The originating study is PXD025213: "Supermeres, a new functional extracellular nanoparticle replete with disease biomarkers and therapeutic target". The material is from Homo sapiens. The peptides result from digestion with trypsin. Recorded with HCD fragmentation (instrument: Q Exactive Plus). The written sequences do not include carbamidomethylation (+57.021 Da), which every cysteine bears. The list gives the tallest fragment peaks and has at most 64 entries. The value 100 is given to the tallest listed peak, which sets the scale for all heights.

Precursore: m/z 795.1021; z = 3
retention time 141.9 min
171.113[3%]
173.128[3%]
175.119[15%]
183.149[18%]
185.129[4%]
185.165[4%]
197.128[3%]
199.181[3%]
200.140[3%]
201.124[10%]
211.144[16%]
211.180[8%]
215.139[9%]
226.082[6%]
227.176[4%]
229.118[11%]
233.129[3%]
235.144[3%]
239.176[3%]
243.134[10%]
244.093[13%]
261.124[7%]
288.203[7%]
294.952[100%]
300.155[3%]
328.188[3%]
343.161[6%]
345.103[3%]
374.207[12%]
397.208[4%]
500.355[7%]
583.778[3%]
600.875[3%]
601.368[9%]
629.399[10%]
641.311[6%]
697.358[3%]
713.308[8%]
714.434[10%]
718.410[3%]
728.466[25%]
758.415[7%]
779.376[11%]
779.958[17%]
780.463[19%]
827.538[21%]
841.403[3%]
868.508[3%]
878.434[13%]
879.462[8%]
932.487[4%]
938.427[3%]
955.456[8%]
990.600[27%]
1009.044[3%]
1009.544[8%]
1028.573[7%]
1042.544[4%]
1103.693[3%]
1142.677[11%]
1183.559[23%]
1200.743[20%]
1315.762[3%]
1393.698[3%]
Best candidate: (+42.01)-SNVKPNSGELDPLYVVEVLLR
Probability correct: 90%
Monoisotopic mass: 2382.2795 Da; Matched intensity: 37%; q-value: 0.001; From protein: Exosome RNA helicase MTR4 (MTREX, P42285); Taxon: Homo sapiens; Residues whose order the peaks leave open: S1-N2, K4-E9, V18-L19
Peak assignments:
175.119	y1
226.082	b2-H2O
244.093	b2
288.203	y2
300.155	internal-GEL
328.188	internal-VVE
343.161	b3
374.207	internal-PLY
500.355	y4
583.778	b11-NH3++
600.875	y10++
629.399	y5
697.358	b13++
728.466	y6
827.538	y7
938.427	b9-NH3
955.456	b9
990.600	y8
1103.693	y9
1183.559	b11
1200.743	y10
1315.762	y11
1393.698	b13